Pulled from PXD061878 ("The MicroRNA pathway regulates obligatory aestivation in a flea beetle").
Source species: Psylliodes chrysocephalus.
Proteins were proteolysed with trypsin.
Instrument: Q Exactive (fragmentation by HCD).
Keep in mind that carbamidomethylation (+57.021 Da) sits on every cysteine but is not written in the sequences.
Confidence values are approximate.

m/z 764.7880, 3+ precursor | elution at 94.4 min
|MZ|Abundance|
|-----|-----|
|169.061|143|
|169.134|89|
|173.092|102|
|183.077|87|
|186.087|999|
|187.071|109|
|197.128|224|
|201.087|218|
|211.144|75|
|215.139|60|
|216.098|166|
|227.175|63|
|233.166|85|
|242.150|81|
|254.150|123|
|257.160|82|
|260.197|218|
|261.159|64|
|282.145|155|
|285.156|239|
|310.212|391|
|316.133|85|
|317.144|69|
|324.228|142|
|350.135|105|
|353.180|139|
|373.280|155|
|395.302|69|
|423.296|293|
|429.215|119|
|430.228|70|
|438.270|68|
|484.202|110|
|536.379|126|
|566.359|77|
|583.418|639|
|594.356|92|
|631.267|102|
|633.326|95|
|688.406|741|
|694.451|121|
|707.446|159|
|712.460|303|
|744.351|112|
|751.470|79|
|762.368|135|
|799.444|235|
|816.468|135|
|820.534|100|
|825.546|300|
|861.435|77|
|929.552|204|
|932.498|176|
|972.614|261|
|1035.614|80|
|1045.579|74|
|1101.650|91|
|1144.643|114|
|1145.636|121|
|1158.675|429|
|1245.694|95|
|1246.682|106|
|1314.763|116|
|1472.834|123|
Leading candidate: ANVPVLLISAGVGEFLEPLLIK (very strong)
Modifications: none
Calculated monoisotopic mass: 2291.3505 Da
Matched intensity: 60%
Protein: 5'-nucleotidase (PSYICH_LOCUS7246, A0A9P0CWP1)
Organism: Psylliodes chrysocephalus
Neutral mass: 2291.342 Da
Stretches of unproven order: A1-N2, P4-L6, S9-A10, P18-L19, I21-K22
Ions assigned: 260.197 (y2+), 373.280 (y3+), 583.418 (y5+), 712.460 (y6+), 825.546 (y7+), 972.614 (y8+), 1101.650 (y9+), 1158.675 (y10+), 1314.763 (y12+), 1472.834 (y14+), 186.087 (b2+), 285.156 (b3+), 594.356 (b6+), 707.446 (b7+), 820.534 (b8+), 1035.614 (b11+), 694.451 (y6-H2O+), 169.061 (b2-NH3+), 257.160 (a3+), 169.134 (internal-VP-CO), 187.071 (internal-GE), 197.128 (internal-VP), 211.144 (internal-PL), 216.098 (internal-SAG), 227.175 (internal-LL), 233.166 (internal-FL-CO), 261.159 (internal-FL), 310.212 (internal-PVL), 324.228 (internal-PLL), 423.296 (internal-PVLL), 536.379 (internal-PVLLI)
Likely interfering peptide: EAVSDFLVALTSQLQPSMLLK (3+, m/z 764.08): 201.087 (b2+), 688.406 (y6+), 762.368 (b7+), 816.468 (y7+), 861.435 (b8+), 929.552 (y8+), 1144.643 (y10+), 1245.694 (y11+)